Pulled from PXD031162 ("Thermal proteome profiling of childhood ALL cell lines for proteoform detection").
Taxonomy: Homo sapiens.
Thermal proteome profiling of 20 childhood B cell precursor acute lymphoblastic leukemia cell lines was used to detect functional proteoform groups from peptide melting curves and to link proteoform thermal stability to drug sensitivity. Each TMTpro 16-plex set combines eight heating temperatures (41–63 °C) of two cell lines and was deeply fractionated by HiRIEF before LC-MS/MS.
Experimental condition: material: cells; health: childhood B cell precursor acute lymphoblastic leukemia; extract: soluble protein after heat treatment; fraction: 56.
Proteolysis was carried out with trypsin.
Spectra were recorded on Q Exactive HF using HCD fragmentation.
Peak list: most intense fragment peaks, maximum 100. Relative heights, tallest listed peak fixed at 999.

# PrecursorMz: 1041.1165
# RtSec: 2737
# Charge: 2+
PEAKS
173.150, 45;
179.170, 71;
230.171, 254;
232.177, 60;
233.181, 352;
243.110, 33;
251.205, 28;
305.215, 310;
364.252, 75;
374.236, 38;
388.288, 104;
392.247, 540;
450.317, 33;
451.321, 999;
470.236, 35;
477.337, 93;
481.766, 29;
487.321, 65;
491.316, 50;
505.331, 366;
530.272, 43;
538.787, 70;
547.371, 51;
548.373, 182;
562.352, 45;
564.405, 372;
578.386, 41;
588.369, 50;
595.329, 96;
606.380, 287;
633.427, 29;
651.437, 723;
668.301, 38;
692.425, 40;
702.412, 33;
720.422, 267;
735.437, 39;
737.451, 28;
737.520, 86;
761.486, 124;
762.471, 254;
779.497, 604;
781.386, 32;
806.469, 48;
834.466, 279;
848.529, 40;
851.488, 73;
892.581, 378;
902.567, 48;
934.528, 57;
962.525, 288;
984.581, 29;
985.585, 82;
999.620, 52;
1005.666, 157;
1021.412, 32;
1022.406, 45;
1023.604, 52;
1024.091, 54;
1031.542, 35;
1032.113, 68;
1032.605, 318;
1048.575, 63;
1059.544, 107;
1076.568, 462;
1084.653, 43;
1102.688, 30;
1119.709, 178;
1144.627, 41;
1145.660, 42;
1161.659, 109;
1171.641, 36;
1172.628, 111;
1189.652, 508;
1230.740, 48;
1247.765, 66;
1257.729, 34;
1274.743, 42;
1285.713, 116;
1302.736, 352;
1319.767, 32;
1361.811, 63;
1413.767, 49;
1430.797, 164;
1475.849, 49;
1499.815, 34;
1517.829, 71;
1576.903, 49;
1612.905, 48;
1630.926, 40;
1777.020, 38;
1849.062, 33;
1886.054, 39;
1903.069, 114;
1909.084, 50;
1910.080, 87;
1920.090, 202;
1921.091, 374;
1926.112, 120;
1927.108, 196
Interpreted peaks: 243.110 internal-NQ | 305.215 cleaved tag | 364.252 a(1) | 392.247 b(1) | 451.321 y(1) | 470.236 internal-NQNL | 477.337 a(2) | 487.321 b(2)-H2O | 505.331 b(2) | 564.405 y(2) | 578.386 a(3) | 588.369 b(3)-H2O | 606.380 b(3) | 633.427 y(3)-H2O | 651.437 y(3) | 692.425 a(4) | 702.412 b(4)-H2O | 720.422 b(4) | 761.486 y(4)-H2O | 762.471 y(4)-NH3 | 779.497 y(4) | 806.469 a(5) | 834.466 b(5) | 892.581 y(5) | 934.528 a(6) | 962.525 b(6) | 1005.666 y(6) | 1032.113 precursor-H2O++ | 1032.605 precursor-NH3++ | 1048.575 a(7) | 1059.544 b(7)-NH3 | 1076.568 b(7) | 1102.688 y(7)-NH3 | 1119.709 y(7) | 1161.659 a(8) | 1171.641 b(8)-H2O | 1172.628 b(8)-NH3 | 1189.652 b(8) | 1230.740 y(8)-NH3 | 1247.765 y(8) | 1274.743 a(9) | 1285.713 b(9)-NH3 | 1302.736 b(9) | 1361.811 y(9) | 1413.767 b(10)-NH3 | 1430.797 b(10) | 1475.849 y(10) | 1499.815 b(11)-H2O | 1517.829 b(11) | 1576.903 y(11) | 1612.905 b(12)-H2O | 1630.926 b(12)
Candidate: (tmtpro)-SLTNNQNLIQSLK(tmtpro) [high]
Chemical formula: C78[13C]14H159N21[15N]4O28; Calculated monoisotopic mass: 2080.2137 Da; Error: +2.3 ppm; Protein: Nucleoprotein TPR (TPR, P12270); Location: 1388-1400; Species: Homo sapiens; Specificity: one end was not made by the enzyme; Residues whose order the peaks leave open: none